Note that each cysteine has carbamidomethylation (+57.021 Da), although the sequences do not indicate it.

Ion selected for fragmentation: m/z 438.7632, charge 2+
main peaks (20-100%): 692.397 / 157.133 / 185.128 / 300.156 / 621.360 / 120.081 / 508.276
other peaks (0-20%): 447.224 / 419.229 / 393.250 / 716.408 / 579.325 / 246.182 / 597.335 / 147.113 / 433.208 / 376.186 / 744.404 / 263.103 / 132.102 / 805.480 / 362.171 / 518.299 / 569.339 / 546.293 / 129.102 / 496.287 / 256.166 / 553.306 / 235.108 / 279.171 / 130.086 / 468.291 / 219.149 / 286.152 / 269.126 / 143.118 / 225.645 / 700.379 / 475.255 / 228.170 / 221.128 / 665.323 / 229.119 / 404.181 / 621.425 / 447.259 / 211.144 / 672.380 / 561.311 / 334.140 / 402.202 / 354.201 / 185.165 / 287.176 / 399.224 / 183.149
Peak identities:
y1 +K: 147.11
y2 +V: 246.18
y3 +F: 393.25
y4 +D: 508.28
y5 +I: 621.36
y6 +A: 692.40
y7 +L: 805.48
b2 +AL: 185.13
b3 +A: 256.17
y1-H2O: 129.10
y1-NH3: 130.09
a2: 157.13
a3: 228.17
int(ID): 229.12
int(DF-CO): 235.11
int(DF): 263.10
int(AID): 300.16
int(DFV): 362.17
int(IDF): 376.19
int(AIDF): 447.22
int(IDFV): 475.26
imm F: 120.08
Peptide: ALAIDFVK
Estimated confidence: 0.99
Molecular formula: C42H69N9O11 | Precursor error: +0.2 ppm | Bond coverage: 7 of 7 | Observed mass: 875.512 Da

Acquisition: The protease here was trypsin. Data were collected on Orbitrap Exploris 480.